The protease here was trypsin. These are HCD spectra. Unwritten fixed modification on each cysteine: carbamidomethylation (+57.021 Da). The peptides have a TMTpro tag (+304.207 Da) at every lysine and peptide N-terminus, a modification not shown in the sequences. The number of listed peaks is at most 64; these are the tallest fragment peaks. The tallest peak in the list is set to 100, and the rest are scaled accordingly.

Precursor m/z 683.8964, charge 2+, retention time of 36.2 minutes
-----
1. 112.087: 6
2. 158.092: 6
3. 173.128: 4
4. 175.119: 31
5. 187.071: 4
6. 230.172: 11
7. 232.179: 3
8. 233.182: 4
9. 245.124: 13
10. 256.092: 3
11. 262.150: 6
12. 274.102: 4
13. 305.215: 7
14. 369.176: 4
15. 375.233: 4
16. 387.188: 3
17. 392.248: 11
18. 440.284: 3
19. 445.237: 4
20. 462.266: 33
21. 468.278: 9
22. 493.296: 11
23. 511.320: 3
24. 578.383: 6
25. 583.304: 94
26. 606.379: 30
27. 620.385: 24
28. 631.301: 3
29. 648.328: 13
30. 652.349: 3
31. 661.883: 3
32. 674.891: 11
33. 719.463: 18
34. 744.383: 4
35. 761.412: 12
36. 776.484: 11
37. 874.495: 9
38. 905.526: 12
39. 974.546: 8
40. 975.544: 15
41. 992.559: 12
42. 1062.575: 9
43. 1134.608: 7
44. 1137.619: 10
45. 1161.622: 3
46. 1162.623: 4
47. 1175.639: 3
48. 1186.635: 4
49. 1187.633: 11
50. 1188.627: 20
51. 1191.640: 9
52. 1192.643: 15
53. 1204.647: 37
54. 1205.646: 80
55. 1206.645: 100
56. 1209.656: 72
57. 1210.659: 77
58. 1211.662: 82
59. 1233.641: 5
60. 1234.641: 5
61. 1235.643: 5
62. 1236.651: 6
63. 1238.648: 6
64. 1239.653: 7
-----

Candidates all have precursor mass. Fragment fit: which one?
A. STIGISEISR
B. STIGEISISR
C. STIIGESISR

C
The matched b and y ions number 11 for A, 12 for B and 15 for C.

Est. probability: 0.99
Matched peaks:
- 112.087: imm. R-NH3
- 158.092: y1-NH3
- 175.119: y1
- 245.124: y2-NH3
- 256.092: internal GES-H2O
- 262.150: y2
- 274.102: internal GES
- 305.215: intact tag
- 375.233: y3
- 387.188: internal IGES
- 392.248: b1
- 445.237: y4-NH3
- 462.266: y4
- 493.296: b2
- 578.383: a3
- 606.379: b3
- 631.301: y6-NH3
- 648.328: y6
- 674.891: precursor-H2O 2+
- 719.463: b4
- 744.383: y7-NH3
- 761.412: y7
- 776.484: b5
- 874.495: y8
- 905.526: b6
- 974.546: b7-H2O
- 975.544: y9
- 992.559: b7